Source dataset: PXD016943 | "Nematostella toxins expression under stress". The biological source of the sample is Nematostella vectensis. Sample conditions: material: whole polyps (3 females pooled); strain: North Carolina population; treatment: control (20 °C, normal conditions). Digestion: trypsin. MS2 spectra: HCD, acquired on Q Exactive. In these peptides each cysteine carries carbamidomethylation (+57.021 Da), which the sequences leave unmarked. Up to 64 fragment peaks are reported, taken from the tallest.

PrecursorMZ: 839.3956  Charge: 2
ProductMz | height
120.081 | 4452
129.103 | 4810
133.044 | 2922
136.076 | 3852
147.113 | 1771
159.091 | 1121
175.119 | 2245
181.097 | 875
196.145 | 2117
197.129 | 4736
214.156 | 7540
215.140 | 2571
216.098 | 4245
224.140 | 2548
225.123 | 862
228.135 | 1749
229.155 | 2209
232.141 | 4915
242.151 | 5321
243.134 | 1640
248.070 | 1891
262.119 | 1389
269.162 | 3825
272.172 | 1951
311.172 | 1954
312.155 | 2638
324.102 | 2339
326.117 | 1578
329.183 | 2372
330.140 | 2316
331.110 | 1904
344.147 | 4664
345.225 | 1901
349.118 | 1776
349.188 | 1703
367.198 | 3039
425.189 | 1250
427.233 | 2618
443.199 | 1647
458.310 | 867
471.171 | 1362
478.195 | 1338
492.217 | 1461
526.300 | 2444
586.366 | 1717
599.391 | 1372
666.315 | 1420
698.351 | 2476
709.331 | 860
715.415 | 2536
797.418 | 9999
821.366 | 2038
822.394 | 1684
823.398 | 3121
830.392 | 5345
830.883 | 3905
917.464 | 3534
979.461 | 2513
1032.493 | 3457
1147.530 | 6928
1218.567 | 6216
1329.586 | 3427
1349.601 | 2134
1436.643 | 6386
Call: QLSMADDSDEQLLGR
Confidence in the match: confident
Mods: none
Formula: C67H112N20O28S
Explained intensity: 42%
Bonds covered: 12 of 14
Source protein: HIT domain-containing protein (NEMVEDRAFT_v1g231092, A7SX81)
Taxon: Nematostella vectensis
Peak assignments:
mz,ion
175.119,y1
214.156,a2
224.140,b2-H2O
225.123,b2-NH3
232.141,y2
242.151,b2
311.172,b3-H2O
312.155,b3-NH3
329.183,b3
345.225,y3
443.199,b4-NH3
458.310,y4
586.366,y5
715.415,y6
830.392,parent-H2O++
830.883,parent-NH3++
917.464,y8
1032.493,y9
1147.530,y10
1218.567,y11
1349.601,y12
1436.643,y13